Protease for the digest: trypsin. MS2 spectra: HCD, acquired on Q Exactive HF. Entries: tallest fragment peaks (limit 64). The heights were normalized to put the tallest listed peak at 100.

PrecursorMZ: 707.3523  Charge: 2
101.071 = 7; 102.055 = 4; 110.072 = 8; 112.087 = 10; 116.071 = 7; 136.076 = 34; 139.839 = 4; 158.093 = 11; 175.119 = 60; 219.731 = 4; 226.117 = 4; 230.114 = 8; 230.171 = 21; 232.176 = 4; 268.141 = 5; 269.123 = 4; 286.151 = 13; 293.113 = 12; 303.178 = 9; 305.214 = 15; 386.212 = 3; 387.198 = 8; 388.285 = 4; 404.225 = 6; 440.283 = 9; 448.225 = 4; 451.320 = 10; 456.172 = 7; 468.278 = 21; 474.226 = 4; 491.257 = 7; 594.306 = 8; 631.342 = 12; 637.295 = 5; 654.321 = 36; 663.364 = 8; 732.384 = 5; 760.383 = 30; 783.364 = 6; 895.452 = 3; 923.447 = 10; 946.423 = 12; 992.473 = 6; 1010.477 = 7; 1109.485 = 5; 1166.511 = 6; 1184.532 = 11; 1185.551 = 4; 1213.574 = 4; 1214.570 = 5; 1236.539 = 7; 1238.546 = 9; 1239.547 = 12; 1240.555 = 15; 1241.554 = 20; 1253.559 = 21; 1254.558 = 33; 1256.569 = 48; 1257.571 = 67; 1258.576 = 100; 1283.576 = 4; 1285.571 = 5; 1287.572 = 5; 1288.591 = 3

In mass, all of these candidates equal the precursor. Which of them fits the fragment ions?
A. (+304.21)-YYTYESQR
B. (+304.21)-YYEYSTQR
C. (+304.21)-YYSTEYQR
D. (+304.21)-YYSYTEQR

Result: B, (+304.21)-YYEYSTQR.

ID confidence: 0.99
Explained peaks: 101.071 Imm-Q, 102.055 Imm-E, 112.087 Imm-R-17, 136.076 Imm-Y, 158.093 y1-17, 175.119 y1, 286.151 y2-17, 303.178 y2, 305.214 tag ion, 386.212 y3-18, 387.198 y3-17, 404.225 y3, 440.283 a1, 468.278 b1, 474.226 y4-17, 491.257 y4, 631.342 b2, 637.295 y5-17, 654.321 y5, 732.384 a3, 760.383 b3, 783.364 y6, 895.452 a4, 923.447 b4, 946.423 y7, 992.473 b5-18, 1010.477 b5